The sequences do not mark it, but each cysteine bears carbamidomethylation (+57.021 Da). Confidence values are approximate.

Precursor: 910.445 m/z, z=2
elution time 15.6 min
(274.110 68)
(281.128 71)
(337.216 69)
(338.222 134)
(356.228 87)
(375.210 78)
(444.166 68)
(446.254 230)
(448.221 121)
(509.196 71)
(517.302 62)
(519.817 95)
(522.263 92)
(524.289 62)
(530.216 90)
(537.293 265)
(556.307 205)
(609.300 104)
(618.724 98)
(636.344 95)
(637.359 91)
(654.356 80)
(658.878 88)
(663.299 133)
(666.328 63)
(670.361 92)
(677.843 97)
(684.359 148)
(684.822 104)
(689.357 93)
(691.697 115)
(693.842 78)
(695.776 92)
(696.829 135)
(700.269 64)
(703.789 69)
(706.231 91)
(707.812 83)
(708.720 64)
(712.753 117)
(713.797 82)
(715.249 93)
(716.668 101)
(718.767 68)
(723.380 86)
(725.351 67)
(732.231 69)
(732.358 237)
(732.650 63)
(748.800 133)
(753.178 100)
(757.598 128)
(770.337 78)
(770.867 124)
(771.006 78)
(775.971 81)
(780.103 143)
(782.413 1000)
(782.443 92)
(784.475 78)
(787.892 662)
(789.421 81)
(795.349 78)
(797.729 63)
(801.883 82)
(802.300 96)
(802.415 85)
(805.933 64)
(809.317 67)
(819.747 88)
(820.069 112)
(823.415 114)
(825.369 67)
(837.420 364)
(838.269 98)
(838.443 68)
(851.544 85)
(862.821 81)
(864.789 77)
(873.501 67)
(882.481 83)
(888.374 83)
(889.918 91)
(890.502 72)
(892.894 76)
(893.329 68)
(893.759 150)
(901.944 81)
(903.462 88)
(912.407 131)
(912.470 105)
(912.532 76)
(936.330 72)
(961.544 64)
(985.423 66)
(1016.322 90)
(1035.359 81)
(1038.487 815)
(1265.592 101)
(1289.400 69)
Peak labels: 782.413 = y8, 556.307 = b5, 838.443 = b8 +PGQ, 1038.487 = b10 +AE, 723.380 = b15^2, 787.892 = b16^2 +E, 837.420 = b17^2 +V, 901.944 = precursor-NH3^2
Suggested sequence: RAQEAPGQAEPPAAAEVQ (0.70)

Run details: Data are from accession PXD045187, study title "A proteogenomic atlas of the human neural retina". In terms of species, the sample is from Homo sapiens. Conditions of this sample: material: neural retina; clinical group: healthy (no visual impairment). Enzyme used for proteolysis: chymotrypsin. Acquisition was done on timsTOF Pro 2.